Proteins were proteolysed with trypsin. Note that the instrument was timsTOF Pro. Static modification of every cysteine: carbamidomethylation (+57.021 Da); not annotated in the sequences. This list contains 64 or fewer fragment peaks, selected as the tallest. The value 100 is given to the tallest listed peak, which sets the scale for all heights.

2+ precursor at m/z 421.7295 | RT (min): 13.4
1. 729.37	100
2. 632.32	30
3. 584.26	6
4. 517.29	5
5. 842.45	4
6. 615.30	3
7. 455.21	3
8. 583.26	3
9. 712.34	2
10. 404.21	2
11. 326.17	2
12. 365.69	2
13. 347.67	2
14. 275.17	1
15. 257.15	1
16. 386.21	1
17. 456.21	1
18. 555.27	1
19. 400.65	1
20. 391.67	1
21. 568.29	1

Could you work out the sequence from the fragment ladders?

A neutral mass of 841.444 Da follows from the precursor at m/z 421.7295 with charge 2+.

We read the y series from the C-terminus, starting from water plus a proton (19.018):
y2 275.17: +256.15 = possibly K + Q
y3 404.21: +129.04 = E
y4 517.29: +113.08 = L/I
y5 632.32: +115.03 = D
y6 729.37: +97.05 = P
End of the y ladder to MH+: 113.08 = L/I

Beginning at a proton (1.007), read the b ions from the N-terminus:
b 326.17: +325.16 = an unresolved gap
b 568.29: +242.12 = possibly E + L/I, or K + N, or N + Q
How far from the last b ion to MH+ minus water? 256.15 = possibly K + Q

Partial sequence: LPDLE{256.15}. Read L as L or I.

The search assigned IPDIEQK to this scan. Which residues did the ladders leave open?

QK weighs 256.154, for the gap of 256.15.
Total: 841.455 Da calculated, 841.444 Da from the precursor.

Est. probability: 0.99
Assigned peaks: 275.17 = y_2, 326.17 = b_3, 404.21 = y_3, 455.21 = PDIE internal, 517.29 = y_4, 568.29 = b_5, 583.26 = PDIEQ internal, 615.30 = y_5-NH3, 632.32 = y_5, 712.34 = y_6-NH3, 729.37 = y_6, 842.45 = parent